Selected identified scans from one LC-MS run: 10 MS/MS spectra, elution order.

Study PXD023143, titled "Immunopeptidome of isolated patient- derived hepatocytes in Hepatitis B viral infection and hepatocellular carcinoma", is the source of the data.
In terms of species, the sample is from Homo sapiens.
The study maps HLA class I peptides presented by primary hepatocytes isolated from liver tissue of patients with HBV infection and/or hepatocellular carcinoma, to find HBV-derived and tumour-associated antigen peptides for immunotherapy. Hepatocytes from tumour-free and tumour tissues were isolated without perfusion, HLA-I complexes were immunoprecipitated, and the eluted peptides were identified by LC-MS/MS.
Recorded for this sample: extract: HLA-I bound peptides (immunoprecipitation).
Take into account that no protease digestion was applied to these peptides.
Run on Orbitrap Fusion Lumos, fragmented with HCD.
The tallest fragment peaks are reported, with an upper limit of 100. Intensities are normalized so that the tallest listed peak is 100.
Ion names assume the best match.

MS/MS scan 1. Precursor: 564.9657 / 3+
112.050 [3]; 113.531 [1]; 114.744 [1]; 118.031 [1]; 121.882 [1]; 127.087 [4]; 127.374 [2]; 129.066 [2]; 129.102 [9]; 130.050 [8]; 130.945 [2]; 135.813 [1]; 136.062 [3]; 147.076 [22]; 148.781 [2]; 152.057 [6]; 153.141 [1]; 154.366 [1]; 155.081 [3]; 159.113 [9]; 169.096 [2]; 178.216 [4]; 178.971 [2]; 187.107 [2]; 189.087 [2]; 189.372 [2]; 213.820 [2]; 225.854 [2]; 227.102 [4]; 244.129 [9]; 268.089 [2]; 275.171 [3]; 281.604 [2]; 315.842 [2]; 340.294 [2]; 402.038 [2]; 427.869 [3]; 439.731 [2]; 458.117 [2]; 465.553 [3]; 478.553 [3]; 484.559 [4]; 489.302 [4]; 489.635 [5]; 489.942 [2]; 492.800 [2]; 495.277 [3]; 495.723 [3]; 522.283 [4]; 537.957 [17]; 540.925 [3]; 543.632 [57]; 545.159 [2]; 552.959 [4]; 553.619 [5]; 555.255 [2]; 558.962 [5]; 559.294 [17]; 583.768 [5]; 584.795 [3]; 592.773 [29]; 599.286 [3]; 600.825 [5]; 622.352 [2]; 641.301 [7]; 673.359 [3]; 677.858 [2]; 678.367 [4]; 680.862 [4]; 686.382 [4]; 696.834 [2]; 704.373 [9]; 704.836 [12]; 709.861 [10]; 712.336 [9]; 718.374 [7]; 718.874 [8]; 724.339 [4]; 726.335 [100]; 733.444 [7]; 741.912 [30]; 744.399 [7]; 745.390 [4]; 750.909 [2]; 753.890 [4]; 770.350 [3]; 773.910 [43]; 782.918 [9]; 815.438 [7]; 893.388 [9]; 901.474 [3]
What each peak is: y1 +Q 147.076 | y2 +K 275.171 | y7++ 439.731 | y14++ 753.890 | b2 +SV 187.107 | b7 673.359 | b8 +A 744.399 | b9 +A 815.438 | b12++ +QTR 600.825 | b14++ +AM[Oxidation] 709.861 | b15++ +K 773.910 | y1-H2O 129.066 | y1-NH3 130.050 | b2-H2O 169.096 | a2 159.113 | parent-CH4SO+++ 543.632 | parent-H2O+++ 558.962 | parent-NH3+++ 559.294 | internal VGS 244.129
Putative IDs:
#1 SVSRVGSAAQTRAM[Oxidation]KQ [probable, 90%]

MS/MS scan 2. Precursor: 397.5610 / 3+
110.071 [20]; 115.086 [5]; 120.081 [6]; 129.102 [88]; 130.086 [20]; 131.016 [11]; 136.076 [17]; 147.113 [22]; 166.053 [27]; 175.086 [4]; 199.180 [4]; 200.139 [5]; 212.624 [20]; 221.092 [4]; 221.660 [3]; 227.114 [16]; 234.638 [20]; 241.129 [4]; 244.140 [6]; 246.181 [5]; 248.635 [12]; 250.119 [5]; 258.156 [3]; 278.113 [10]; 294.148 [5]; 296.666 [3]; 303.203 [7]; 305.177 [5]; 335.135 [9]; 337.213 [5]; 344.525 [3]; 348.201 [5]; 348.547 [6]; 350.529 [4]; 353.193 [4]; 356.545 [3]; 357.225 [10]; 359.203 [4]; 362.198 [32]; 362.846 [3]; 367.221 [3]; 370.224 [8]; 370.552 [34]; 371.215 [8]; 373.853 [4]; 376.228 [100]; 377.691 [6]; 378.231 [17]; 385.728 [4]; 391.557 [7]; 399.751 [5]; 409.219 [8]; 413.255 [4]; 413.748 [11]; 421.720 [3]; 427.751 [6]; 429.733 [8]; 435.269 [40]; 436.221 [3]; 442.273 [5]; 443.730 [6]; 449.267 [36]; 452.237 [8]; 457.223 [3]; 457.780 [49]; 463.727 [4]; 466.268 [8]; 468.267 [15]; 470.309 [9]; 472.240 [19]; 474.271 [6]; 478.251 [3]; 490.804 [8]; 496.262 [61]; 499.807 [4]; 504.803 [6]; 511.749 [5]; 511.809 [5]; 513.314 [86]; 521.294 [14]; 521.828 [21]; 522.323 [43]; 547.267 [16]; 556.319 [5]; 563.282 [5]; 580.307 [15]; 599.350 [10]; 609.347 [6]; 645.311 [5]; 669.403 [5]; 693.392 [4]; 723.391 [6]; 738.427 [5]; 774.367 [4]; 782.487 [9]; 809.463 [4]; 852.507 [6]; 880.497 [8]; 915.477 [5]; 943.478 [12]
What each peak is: y1 +M[Oxidation] 166.053 | y2 +K 294.148 | y4 +AA 436.221 | y5++ +R 296.666 | y8++ +LLE 474.271 | b2 +SR 244.140 | b3 +L 357.225 | b4 +L 470.309 | b5 +E 599.350 | b6++ +R 378.231 | b7++ +A 413.748 | b8++ +A 449.267 | b9++ +K 513.314 | y7-NH3++ 409.219 | y8-CH4SO++ 442.273 | b2-NH3 227.114 | b6-NH3 738.427 | b7-NH3 809.463 | b8-NH3 880.497 | b9-NH3++ 504.803 | parent-CH4SO+++ 376.228 | parent-H2O+++ 391.557
Putative IDs:
#1 SRLLERAAKM[Oxidation] [confident, 99%]
Another precursor seems to contribute: TRTHINYGVK, 3+, precursor 396.89. Ions: y1 147.113 | y2 246.181 | b2 258.156 | y3 303.203 | b3 359.203 | y4 466.268 | b4 496.262 | y5 580.307 | b5 609.347 | y6 693.392 | b6 723.391 | b8 943.478

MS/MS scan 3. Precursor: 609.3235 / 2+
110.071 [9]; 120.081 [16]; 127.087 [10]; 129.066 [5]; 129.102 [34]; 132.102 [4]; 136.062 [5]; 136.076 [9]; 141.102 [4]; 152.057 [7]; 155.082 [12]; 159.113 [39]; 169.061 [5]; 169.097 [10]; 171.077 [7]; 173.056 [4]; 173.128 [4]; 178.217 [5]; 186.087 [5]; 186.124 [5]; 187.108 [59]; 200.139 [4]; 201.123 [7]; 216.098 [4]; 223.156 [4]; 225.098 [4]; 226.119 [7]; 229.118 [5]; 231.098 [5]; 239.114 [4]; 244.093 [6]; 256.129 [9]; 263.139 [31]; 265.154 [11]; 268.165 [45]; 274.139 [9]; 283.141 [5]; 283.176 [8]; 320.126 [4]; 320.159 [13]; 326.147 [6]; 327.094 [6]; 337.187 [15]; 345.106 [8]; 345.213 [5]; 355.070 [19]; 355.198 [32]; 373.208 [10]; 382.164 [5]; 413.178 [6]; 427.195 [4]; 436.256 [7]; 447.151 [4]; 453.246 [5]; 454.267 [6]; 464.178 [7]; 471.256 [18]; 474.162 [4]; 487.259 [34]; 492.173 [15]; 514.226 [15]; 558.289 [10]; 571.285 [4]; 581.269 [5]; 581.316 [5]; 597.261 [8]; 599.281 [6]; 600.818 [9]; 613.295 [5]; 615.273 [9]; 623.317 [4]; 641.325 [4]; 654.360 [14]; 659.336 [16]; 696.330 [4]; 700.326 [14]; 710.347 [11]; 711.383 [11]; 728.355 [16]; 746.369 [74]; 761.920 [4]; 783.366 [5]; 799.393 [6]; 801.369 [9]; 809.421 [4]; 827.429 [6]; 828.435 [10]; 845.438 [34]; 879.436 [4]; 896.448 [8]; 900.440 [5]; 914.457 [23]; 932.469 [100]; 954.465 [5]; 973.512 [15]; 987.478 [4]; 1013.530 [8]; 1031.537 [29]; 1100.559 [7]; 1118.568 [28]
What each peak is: y1 +I 132.102 | y4 +HTT 471.256 | y5 +S 558.289 | y6 +T 659.336 | y7 +S 746.369 | y8 +V 845.438 | y9 +S 932.469 | y10 +V 1031.537 | y11 +S 1118.568 | b2 +VS 187.108 | b4 +VS 373.208 | y4-H2O 453.246 | y6-H2O 641.325 | y7-H2O 728.355 | y8-H2O 827.429 | y9-H2O 914.457 | y10-H2O 1013.530 | y11-H2O 1100.559 | b2-H2O 169.097 | b3-H2O 268.165 | b4-H2O 355.198 | b5-H2O 454.267 | a2 159.113 | a4 345.213 | internal SH 225.098 | internal HT 239.114 | internal SVS-H2O 256.129 | internal SVS 274.139 | internal TSH 326.147 | internal STSH 413.178 | internal TSHT 427.195 | imm(H) 110.071
Putative IDs:
#1 VSVSVSTSHTTI [confident, 99%]

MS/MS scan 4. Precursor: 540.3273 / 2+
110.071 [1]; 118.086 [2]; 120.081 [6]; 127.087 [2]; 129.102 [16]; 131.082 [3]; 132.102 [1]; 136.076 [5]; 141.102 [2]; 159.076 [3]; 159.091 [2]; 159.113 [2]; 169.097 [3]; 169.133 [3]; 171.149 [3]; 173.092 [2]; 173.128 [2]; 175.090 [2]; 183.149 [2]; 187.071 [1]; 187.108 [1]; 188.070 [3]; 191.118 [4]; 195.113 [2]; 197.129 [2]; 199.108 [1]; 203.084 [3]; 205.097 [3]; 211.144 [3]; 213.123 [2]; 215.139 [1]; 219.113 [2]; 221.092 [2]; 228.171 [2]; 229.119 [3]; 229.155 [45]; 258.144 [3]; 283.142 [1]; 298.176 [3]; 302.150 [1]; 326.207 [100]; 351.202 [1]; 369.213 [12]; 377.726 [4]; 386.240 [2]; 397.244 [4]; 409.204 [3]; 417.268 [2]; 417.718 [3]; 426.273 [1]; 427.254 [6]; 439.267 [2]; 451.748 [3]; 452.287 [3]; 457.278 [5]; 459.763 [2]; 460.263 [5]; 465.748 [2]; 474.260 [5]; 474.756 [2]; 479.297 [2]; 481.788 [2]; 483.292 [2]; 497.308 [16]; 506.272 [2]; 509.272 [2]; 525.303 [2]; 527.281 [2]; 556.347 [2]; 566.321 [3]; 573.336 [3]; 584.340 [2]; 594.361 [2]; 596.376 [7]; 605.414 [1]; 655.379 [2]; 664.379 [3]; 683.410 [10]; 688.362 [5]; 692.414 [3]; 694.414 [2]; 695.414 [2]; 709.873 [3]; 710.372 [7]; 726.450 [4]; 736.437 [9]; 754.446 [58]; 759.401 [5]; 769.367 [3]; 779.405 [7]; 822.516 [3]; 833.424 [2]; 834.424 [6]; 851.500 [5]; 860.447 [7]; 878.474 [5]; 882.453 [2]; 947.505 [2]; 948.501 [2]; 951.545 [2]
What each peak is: y1 +L 132.102 | y2 +P 229.155 | y3 +P 326.207 | y4 +A 397.244 | y7 +PTV 694.414 | b2 +SA 159.076 | b3 +V 258.144 | b4 +K 386.240 | b5 +P 483.292 | b6 +T 584.340 | b7 +V 683.410 | b8 +A 754.446 | b8++ 377.726 | b9 +P 851.500 | y2-H2O 211.144 | y9-H2O++ 452.287 | b4-NH3 369.213 | b8-H2O 736.437 | a2 131.082 | a6 556.347 | a8 726.450 | internal AP-CO 141.102 | internal AP 169.097 | internal PP 195.113 | internal PT 199.108 | internal VK 228.171 | internal PTV 298.176 | internal VKPT 426.273
Putative IDs:
#1 SAVKPTVAPPL [confident, 99%]

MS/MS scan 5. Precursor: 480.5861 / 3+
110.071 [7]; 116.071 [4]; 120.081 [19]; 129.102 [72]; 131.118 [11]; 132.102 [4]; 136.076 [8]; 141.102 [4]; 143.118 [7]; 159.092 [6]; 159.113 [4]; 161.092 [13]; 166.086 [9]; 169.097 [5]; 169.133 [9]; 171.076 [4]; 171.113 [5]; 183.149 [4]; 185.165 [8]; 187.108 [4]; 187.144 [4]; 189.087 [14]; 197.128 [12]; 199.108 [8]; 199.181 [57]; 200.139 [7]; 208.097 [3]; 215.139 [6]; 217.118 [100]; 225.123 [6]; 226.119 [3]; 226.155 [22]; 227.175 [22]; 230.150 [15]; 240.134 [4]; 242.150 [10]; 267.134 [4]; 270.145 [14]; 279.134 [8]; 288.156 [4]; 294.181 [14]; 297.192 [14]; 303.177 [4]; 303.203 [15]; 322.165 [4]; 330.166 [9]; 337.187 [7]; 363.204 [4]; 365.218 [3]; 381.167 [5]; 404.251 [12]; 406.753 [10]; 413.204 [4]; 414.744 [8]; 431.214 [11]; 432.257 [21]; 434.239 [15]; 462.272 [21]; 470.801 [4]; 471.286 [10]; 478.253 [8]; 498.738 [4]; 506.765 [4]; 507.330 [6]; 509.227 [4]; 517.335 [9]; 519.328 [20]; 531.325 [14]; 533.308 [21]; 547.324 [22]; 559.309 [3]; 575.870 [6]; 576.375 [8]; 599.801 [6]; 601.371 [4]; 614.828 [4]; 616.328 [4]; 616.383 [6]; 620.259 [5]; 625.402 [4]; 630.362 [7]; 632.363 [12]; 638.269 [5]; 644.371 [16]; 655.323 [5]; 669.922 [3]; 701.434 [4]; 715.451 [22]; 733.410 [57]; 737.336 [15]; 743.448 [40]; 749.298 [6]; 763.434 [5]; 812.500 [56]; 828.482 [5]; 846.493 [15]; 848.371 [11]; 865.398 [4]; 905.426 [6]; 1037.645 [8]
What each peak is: y1 +F 166.086 | y2 +K 294.181 | y3 +A 365.218 | y4 +P 462.272 | y8++ 478.253 | y9++ +G 506.765 | y10++ +W 599.801 | b2 +LQ 242.150 | y11-NH3++ 655.323 | b2-NH3 225.123 | imm(H) 110.071 | imm(F) 120.081 | imm(W) 159.092
Putative IDs:
#1 LQWGHQEVPAKF [probable, 90%]
Another precursor seems to contribute: TSVLPKPALVASRV, 3+, precursor 479.96. Ions: b2 189.087 | b3 288.156 | y4 432.257 | y5 531.325 | y7 715.451 | y8 812.500 | y10 1037.645

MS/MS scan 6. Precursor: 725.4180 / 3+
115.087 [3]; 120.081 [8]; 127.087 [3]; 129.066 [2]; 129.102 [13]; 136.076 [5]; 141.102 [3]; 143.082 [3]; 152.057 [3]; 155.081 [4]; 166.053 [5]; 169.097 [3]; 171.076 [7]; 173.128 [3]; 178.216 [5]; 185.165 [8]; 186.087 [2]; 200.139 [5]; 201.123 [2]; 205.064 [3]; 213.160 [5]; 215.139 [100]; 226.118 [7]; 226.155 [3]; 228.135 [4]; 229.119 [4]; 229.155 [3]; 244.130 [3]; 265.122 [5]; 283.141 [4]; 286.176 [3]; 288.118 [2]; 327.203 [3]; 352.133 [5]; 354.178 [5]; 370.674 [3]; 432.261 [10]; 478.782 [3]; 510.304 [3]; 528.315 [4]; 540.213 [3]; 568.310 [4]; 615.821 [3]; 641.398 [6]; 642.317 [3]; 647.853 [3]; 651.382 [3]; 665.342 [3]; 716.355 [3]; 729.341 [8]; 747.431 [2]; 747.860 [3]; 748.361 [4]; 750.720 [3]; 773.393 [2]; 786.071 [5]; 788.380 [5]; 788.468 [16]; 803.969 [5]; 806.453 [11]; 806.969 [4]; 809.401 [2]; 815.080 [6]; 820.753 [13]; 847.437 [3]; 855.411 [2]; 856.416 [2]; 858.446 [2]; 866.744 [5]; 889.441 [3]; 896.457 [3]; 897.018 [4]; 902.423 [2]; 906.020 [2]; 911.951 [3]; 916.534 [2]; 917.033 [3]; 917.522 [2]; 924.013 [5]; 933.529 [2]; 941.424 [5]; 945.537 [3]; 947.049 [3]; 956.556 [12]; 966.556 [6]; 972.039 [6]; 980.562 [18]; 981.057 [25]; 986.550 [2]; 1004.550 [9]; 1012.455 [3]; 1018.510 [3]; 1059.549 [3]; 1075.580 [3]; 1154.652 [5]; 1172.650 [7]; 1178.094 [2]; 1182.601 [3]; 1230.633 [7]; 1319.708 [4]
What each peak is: y2 +PV 215.139 | y3 +A 286.176 | y6 +PQG 568.310 | b2 +KD 244.130 | b5 +GKV 528.315 | b6 +I 641.398 | b7 +F 788.468 | b9 +PA 956.556 | b9++ 478.782 | b11 +PT 1154.652 | b14++ +PKN 747.431 | b15++ +I 803.969 | b17++ +PQ 916.534 | b19++ +GA 980.562 | b2-H2O 226.118 | b3-H2O 283.141 | b5-H2O 510.304 | b19-NH3++ 972.039 | internal TPK 327.203 | internal PQGA 354.178 | internal PTPKNI 651.382 | imm(F) 120.081 | b17++ iso1 917.033 | b19++ iso1 981.057
Putative IDs:
#1 KDGKVIFPAPTPKNIPQGAPV [confident, 99%]

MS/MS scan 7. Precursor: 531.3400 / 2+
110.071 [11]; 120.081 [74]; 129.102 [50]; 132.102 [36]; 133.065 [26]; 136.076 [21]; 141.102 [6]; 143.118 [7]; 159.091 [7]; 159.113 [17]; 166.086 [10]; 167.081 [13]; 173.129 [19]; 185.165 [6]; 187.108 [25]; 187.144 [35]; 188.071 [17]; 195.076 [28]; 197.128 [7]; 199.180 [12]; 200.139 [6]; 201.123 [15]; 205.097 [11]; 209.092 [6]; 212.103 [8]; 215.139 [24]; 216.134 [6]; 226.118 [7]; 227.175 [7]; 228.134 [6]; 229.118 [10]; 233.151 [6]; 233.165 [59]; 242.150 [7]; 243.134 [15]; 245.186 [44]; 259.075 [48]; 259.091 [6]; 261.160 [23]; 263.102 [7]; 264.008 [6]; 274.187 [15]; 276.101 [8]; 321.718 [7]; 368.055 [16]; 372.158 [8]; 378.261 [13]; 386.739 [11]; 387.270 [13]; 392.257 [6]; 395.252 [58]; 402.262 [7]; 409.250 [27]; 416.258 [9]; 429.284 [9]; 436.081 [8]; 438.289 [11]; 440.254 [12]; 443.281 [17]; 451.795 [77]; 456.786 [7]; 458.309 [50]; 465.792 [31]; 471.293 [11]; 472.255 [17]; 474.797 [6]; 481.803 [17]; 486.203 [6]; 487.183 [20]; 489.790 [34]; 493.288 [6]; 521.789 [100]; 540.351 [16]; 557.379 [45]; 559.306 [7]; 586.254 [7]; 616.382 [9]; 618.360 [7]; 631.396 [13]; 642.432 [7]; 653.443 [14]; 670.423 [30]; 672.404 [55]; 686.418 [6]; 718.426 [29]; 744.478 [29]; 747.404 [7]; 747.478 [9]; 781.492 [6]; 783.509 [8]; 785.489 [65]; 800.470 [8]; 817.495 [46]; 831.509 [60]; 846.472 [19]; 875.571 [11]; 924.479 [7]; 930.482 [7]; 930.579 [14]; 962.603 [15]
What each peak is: y1 +L 132.102 | y2 +L 245.186 | y3 +F 392.257 | y6 +KNI 747.478 | y7 +K 875.571 | y7++ 438.289 | y8 +S 962.603 | y8++ 481.803 | b2 +VS 187.108 | b6 670.423 | b7 +F 817.495 | b7++ 409.250 | b8 +L 930.579 | b8++ 465.792 | y2-H2O 227.175 | b7-NH3 800.470 | b8-H2O++ 456.786 | a2 159.113 | a6 642.432 | imm(F) 120.081
Putative IDs:
#1 VSKKNIFLL [confident, 99%]
Another precursor seems to contribute: QM[Oxidation]LDVAIRV, 2+, precursor 530.79. Ions: y2 274.187 | b2 276.101 | y3 387.270 | y4 458.309 | y5 557.379 | y6 672.404 | y7 785.489

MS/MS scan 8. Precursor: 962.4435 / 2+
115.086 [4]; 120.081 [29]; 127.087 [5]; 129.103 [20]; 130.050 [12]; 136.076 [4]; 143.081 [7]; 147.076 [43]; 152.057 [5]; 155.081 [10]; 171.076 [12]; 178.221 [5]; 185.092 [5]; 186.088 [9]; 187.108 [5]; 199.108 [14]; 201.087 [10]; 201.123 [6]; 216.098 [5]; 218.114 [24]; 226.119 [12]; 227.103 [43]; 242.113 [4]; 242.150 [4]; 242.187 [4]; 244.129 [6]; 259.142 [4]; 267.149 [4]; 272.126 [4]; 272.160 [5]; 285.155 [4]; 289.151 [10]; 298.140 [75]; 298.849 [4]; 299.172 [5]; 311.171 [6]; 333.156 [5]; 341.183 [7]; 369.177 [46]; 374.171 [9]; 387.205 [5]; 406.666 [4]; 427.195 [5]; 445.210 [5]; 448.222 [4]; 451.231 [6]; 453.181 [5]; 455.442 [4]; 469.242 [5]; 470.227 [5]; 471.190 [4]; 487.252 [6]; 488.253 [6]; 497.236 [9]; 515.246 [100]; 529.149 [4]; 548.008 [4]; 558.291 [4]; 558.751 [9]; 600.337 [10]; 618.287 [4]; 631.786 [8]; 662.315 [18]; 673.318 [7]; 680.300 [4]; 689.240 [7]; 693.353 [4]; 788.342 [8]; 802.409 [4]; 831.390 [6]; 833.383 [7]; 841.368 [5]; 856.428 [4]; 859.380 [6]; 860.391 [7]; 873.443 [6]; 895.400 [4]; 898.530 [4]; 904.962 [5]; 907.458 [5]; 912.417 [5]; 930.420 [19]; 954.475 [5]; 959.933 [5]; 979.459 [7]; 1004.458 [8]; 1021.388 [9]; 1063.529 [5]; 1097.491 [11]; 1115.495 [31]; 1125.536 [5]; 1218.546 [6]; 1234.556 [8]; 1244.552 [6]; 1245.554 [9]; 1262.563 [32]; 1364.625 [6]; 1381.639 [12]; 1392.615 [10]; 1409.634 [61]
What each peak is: y1 +Q 147.076 | y2 +A 218.114 | y3 +A 289.151 | y5 +PE 515.246 | y6 +F 662.315 | b2 +KL 242.187 | b6 558.291 | b7 +D 673.318 | b8 +D 788.342 | b9 +A 859.380 | b10 +A 930.420 | b12 +GQ 1115.495 | b13 +F 1262.563 | b13++ 631.786 | b14 +F 1409.634 | y1-NH3 130.050 | y2-NH3 201.087 | y3-NH3 272.126 | y5-H2O 497.236 | b9-H2O 841.368 | b12-H2O 1097.491 | b13-H2O 1244.552 | b14-NH3 1392.615 | a9 831.390 | a14 1381.639 | internal AA-CO 115.086 | internal AA 143.081 | internal GQ 186.088 | internal PE-CO 199.108 | internal LS 201.123 | internal PE 227.103 | internal PEA 298.140 | internal GQF 333.156 | internal PEAA 369.177 | internal FPE 374.171 | internal FPEA 445.210 | imm(F) 120.081 | b9 iso1 860.391 | b13-H2O iso1 1245.554
Putative IDs:
#1 KLSGGDDDAAGQFFPEAAQ [confident, 99%]

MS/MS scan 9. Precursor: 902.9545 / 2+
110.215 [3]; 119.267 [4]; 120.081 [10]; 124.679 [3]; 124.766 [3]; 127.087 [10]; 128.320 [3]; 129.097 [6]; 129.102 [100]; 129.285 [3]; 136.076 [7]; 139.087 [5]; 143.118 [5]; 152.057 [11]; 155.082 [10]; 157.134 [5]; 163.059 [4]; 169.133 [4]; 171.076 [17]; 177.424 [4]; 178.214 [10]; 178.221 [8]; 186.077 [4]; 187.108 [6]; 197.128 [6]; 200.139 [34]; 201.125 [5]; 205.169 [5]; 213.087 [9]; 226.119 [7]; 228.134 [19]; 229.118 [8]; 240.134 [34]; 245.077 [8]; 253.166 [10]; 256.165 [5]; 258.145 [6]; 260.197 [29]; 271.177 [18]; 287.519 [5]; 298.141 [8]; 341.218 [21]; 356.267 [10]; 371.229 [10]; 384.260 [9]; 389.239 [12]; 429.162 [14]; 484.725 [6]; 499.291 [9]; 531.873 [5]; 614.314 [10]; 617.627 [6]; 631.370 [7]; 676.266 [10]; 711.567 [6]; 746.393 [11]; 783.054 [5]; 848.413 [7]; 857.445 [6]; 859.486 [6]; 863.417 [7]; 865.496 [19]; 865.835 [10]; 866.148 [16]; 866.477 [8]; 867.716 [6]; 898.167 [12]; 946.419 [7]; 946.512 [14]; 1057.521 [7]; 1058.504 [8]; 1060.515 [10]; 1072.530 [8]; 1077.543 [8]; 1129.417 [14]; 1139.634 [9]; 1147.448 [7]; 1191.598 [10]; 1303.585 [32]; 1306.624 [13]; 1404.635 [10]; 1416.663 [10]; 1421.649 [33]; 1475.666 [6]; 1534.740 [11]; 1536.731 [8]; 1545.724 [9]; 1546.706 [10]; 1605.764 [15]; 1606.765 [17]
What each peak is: y2 +KL 260.197 | y3 +E 389.239 | y5 +EI 631.370 | y6 +D 746.393 | y7 +L 859.486 | y8 +S 946.512 | y9 +M 1077.543 | y10 +N 1191.598 | y11 +D 1306.624 | y12 +D 1421.649 | y13 +I 1534.740 | y14 +A 1605.764 | b2 +AK 200.139 | b3 +A 271.177 | b4 +I 384.260 | b5 +D 499.291 | b6 +D 614.314 | b9 +NMS 946.419 | b12 +LDE 1303.585 | b13 +I 1416.663 | b14 +E 1545.724 | y3-H2O 371.229 | y9-NH3 1060.515 | y12-NH3 1404.635 | b3-H2O 253.166 | a4 356.267 | y14 iso1 1606.765
Putative IDs:
#1 AKAIDDNMSLDEIEKL [confident, 99%]

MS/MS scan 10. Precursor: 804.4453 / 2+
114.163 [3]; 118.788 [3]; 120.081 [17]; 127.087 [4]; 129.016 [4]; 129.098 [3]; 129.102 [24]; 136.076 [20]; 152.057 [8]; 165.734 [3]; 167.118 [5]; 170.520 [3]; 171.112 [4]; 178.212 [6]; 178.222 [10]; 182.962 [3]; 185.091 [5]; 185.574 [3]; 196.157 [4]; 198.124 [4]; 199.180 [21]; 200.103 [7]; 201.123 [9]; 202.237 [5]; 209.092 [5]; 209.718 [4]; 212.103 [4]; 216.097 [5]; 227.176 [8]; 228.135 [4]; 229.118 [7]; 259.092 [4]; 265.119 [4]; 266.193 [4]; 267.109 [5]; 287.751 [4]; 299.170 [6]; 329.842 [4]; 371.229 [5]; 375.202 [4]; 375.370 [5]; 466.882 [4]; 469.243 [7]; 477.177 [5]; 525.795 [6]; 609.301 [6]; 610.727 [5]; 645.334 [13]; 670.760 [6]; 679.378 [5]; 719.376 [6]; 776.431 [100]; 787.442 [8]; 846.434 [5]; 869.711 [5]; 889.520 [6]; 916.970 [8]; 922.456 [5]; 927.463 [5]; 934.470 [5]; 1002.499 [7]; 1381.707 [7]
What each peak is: y4 469.243 | y6 +PL 679.378 | y7 +P 776.431 | y8 +L 889.520 | y13 1381.707 | b2 +LL 227.176 | b4 +GS 371.229 | b7 +YNA 719.376 | a2 199.180 | internal NAL 299.170 | internal PPLHEA 645.334 | imm(Y) 136.076
Putative IDs:
#1 LLGSYNALPPLHEAL [probable, 90%]